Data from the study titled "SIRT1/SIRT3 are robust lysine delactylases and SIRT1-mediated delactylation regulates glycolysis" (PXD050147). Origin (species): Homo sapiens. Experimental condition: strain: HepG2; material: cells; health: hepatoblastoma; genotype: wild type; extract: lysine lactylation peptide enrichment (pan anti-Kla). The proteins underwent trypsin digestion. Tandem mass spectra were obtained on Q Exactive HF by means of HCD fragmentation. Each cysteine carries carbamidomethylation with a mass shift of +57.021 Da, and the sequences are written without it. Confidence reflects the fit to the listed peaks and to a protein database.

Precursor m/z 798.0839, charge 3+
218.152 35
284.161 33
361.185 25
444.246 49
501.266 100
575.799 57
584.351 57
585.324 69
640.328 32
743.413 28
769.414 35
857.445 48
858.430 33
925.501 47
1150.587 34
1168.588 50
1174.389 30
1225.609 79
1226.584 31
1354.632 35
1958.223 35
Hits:
* IK(lac)GDVPSVGLEGPDVDLQGPEAK, 0.40
* something else, 0.60
Measured neutral mass: 2391.230 Da
Fragment ions: 501.266 (y5), 1225.609 (y12), 585.324 (b5), 575.799 (b11-NH3²⁺), 1168.588 (y11), 444.246 (y4), 857.445 (y8), 925.501 (b9), 1354.632 (y13), 769.414 (b7), 218.152 (y2), 1150.587 (b11-NH3), 284.161 (b5-H2O²⁺)